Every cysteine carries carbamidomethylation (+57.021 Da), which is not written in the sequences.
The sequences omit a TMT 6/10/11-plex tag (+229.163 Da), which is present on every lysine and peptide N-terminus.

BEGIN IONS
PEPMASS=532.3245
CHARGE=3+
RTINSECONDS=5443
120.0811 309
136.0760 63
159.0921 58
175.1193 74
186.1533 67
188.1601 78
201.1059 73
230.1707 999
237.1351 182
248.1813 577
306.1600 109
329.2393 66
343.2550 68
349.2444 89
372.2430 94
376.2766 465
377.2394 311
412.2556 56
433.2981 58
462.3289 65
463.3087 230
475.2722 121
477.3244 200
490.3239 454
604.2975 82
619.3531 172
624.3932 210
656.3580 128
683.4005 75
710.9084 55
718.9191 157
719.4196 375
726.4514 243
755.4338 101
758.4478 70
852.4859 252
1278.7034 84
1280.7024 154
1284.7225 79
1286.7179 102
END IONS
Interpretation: FLPRPMFTK, probability 0.99
Modified residues: only the fixed ones | Formula: C71[13C]8H125N15[15N]2O15S | Calculated monoisotopic mass: 1593.9471 Da | Error: +2.9 ppm | Cleavages seen: 7 of 8 | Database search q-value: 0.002 | Residues the ladder does not order: P3-R4
Peak assignments: 120.0811 imm. F, 230.1707 tag ion, 349.2444 a1, 372.2430 b4^2+, 376.2766 y1, 377.2394 b1, 412.2556 b5-17^2+, 462.3289 a2, 477.3244 y2, 490.3239 b2, 624.3932 y3, 726.4514 b4-17, 755.4338 y4, 852.4859 y5

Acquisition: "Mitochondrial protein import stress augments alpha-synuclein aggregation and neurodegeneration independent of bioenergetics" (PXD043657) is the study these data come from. The analysed material came from Mus musculus. Experimental condition: material: spinal cord, Triton X-100 insoluble fraction; extract: 0.5% Triton X-100 insoluble fraction. The protein sample was treated with trypsin for digestion. Instrument = Orbitrap Fusion Lumos.